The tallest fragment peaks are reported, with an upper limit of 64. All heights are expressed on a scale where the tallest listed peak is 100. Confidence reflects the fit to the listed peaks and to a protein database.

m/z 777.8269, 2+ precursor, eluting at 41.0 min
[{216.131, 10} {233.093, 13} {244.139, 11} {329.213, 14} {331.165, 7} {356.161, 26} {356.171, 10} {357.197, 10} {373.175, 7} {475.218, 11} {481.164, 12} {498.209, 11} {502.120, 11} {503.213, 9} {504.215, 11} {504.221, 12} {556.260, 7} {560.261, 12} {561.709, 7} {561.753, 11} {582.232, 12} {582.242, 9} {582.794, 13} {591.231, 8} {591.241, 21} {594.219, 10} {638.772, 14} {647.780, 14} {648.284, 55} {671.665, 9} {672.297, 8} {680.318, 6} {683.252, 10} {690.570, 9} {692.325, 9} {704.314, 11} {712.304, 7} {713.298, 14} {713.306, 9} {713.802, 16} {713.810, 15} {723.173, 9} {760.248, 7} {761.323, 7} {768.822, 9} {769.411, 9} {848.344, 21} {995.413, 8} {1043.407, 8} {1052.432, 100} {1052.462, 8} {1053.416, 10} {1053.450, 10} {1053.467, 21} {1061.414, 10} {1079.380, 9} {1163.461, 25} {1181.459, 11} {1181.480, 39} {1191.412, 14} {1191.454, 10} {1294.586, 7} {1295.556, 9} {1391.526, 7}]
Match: EMLEGFY(+79.97)EEISK
Match probability: 99%
Mods: phosphorylation on Y7 | Molecular formula: C66H100N13O26PS | Calculated mass: 1553.6361 Da | Bonds covered: 7 of 11 | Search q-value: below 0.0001 | Protein: FH1/FH2 domain-containing protein 1 (FHOD1, Q9Y613) | Protein positions: 93-104 | Species: Homo sapiens | Neutral mass: 1553.639 Da
Fragment annotation:
m/z 848.344: y6
m/z 995.413: y7
m/z 498.209: y7^2
m/z 1052.432: y8
m/z 1181.480: y9
m/z 591.241: y9^2
m/z 647.780: y10^2
m/z 713.306: y11^2
m/z 503.213: b4
m/z 1079.380: b8
m/z 1163.461: y9-H2O
m/z 582.232: y9-H2O^2
m/z 638.772: y10-H2O^2
m/z 356.161: b3-H2O
m/z 233.093: a2
m/z 768.822: prec-H2O^2
m/z 502.120: internal-Y(+79.97)EE
m/z 713.810: y11^2 iso1

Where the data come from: Source species: Homo sapiens. Sample details: strain: HEK293T; material: cell lysate; extract: TiO2 phosphopeptide enrichment. Peptides were generated by digestion with trypsin.